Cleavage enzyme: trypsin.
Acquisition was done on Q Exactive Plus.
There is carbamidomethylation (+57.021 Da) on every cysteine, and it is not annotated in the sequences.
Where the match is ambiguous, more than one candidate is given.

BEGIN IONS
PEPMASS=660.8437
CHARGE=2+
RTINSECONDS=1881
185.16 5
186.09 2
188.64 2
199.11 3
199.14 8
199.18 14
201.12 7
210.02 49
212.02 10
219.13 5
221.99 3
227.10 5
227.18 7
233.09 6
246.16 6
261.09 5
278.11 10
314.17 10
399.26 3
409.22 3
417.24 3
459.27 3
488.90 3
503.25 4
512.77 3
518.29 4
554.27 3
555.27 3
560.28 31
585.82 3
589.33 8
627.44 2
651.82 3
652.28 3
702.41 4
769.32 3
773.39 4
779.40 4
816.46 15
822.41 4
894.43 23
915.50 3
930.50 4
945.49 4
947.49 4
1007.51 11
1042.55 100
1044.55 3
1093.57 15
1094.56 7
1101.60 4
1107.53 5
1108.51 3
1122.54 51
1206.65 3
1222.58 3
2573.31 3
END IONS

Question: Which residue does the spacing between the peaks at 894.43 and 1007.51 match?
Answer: A difference of 113.08 is observed; it matches leucine or isoleucine (L/I), residue mass 113.08.

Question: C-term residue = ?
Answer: The residue is arginine (R).

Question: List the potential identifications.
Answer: VVDIDEQIYAR, 0.99

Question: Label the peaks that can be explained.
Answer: 246.16: y2+ | 409.22: y3+ | 779.40: y6+ | 894.43: y7+ | 1007.51: y8+ | 1122.54: y9+ | 199.14: b2+ | 314.17: b3+